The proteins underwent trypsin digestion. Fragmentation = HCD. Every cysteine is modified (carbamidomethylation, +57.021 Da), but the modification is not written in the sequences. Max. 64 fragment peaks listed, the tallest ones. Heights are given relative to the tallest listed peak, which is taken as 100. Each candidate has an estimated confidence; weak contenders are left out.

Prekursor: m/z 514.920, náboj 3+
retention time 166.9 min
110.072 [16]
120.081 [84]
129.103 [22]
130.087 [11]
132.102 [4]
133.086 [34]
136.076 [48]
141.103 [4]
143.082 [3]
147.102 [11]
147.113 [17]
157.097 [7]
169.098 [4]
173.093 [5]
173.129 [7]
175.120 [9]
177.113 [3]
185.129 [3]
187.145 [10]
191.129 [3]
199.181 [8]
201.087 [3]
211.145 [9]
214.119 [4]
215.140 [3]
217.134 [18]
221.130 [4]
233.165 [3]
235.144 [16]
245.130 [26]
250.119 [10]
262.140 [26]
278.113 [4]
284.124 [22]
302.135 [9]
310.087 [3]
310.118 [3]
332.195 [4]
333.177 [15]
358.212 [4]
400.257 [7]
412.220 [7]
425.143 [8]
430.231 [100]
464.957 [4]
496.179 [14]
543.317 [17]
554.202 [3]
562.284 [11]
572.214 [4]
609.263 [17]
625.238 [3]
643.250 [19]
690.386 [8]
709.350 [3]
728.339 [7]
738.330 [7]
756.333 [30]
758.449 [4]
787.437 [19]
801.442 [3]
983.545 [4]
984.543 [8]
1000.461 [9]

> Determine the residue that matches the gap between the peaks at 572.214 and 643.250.
The two peaks differ by 71.036; this matches alanine (A), residue mass 71.037.

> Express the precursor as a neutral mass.
That works out to 1541.738 Da: (m/z − 1.00728) × 3.

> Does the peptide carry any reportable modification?
Yes, as follows: deamidation on N2.

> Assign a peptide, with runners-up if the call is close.
FN(deam)GHDALPFIPADK
Certainty: 90%

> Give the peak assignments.
110.072 Imm-H, 120.081 Imm-F, 129.103 y1-H2O, 130.087 y1-NH3, 141.103 PA-CO internal, 147.113 y1, 169.098 PA internal, 185.129 AL internal, 211.145 LP internal, 217.134 PF-CO internal, 245.130 PF internal, 262.140 y2, 284.124 PAD internal, 310.118 N(deam)GH internal, 333.177 y3, 358.212 LPF internal, 412.220 y4-H2O, 425.143 N(deam)GHD internal, 430.231 y4, 543.317 y5, 554.202 b5-H2O, 572.214 b5, 625.238 b6-H2O, 643.250 b6, 690.386 y6, 728.339 a7, 738.330 b7-H2O, 756.333 b7, 787.437 y7, 1000.461 b9

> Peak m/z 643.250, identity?
mz=643.250; ion=b6; description=the first 6 residues (FNGHDA), charge 1+

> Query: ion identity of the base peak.
Peak at m/z 430.231, assigned y4: the last 4 residues (PADK), charge 1+.

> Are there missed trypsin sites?
Zero missed sites.